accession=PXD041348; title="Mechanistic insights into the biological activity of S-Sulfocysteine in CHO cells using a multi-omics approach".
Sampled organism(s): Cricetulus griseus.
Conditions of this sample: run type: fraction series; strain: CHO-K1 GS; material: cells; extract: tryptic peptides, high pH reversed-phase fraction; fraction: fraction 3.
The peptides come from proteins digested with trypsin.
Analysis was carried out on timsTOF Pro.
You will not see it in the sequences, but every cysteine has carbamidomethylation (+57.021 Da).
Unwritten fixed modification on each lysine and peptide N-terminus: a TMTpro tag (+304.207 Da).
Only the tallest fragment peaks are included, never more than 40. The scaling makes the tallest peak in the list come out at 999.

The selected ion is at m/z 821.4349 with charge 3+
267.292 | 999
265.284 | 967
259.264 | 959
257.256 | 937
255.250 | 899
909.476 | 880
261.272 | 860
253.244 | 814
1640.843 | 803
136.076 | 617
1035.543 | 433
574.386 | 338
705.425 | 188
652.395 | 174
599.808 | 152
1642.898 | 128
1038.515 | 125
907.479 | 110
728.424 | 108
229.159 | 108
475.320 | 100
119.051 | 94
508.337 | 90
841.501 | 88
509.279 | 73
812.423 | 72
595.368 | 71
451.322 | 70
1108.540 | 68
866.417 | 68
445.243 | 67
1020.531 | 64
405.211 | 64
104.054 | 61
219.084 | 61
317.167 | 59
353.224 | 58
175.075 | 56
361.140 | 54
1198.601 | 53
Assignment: AVVMDSQYLIEPCGSGK (0.99)
Modified residues: only the fixed ones | Calculated monoisotopic mass: 2461.2842 Da | Precursor mass error: -0.5 ppm | Intensity explained: 29% | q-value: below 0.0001
Annotated peaks: 451.322 y1 +K; 508.337 y2 +G; 595.368 y3 +S; 652.395 y4 +G; 812.423 y5 +C; 909.476 y6 +P; 1038.515 y7 +E; 475.320 b2 +AV; 574.386 b3 +V; 705.425 b4 +M; 907.479 b6 +DS; 1035.543 b7 +Q; 1198.601 b8 +Y; 405.211 int. QYL; 104.054 M immonium; 136.076 Y immonium